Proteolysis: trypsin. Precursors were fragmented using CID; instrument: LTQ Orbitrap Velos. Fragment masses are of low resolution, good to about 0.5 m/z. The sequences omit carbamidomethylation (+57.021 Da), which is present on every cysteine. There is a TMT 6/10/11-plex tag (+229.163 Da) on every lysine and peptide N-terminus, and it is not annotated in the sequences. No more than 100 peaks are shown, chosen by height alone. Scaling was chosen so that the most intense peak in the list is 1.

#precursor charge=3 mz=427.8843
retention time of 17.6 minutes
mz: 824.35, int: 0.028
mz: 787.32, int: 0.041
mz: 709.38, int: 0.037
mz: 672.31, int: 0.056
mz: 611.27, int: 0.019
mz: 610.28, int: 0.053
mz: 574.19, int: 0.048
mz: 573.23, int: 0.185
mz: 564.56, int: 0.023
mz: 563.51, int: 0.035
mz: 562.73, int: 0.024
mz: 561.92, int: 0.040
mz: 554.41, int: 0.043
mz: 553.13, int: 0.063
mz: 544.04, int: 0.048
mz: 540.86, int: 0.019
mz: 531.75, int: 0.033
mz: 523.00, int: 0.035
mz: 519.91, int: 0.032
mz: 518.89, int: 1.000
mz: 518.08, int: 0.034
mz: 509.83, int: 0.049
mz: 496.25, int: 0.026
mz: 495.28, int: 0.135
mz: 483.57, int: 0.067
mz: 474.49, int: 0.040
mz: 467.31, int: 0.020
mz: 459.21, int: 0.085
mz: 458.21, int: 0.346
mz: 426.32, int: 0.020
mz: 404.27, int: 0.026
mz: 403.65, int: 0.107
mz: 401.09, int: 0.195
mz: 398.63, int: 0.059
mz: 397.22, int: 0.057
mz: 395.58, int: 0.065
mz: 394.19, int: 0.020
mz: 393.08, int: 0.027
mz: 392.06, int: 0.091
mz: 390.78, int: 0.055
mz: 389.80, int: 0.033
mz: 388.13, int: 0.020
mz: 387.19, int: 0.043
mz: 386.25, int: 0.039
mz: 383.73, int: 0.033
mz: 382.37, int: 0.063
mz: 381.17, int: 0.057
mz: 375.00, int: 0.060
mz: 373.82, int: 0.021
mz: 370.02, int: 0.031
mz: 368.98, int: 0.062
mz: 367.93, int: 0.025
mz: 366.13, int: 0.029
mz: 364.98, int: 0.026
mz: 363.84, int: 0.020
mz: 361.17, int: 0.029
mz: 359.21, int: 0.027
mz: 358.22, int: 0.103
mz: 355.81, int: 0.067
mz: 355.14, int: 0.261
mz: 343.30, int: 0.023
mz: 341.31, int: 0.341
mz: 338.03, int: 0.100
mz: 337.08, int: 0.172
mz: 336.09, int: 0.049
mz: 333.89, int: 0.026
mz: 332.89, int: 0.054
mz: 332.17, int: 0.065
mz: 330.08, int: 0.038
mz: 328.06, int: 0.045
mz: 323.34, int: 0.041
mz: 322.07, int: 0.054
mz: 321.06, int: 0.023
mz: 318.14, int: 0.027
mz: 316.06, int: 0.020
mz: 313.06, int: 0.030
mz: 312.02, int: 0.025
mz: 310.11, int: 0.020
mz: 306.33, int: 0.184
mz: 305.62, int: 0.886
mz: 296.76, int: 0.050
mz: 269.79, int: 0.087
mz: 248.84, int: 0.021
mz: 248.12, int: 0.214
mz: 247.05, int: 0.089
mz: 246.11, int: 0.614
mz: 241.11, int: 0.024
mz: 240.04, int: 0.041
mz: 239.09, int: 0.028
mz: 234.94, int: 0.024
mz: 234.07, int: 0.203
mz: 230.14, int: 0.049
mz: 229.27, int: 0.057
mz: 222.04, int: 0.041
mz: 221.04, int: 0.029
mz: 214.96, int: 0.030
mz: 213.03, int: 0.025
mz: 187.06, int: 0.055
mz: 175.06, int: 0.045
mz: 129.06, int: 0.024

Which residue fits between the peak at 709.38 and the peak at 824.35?
Gap 114.97: aspartate (D), residue mass 115.03.

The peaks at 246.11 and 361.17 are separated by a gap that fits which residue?
That is a gap of 115.06, so it matches aspartate (D) (residue mass 115.03).

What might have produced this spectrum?
AGHDVDPDAR, very strong, 99%

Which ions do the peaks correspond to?
  175.06 y1
  246.11 y2
  361.17 y3
  458.21 y4
  573.23 y5
  672.31 y6
  337.08 y6²⁺
  787.32 y7
  358.22 b2
  495.28 b3
  248.12 b3²⁺
  610.28 b4
  305.62 b4²⁺
  709.38 b5
  355.14 b5²⁺
  824.35 b6
  518.89 b8²⁺
  403.65 b6-H2O²⁺
  467.31 a3
  359.21 b2 13C
  459.21 y4 13C
  496.25 b3 13C
  574.19 y5 13C
  611.27 b4 13C

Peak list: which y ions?
y1, y2, y3, y4, y5, y6 and y7.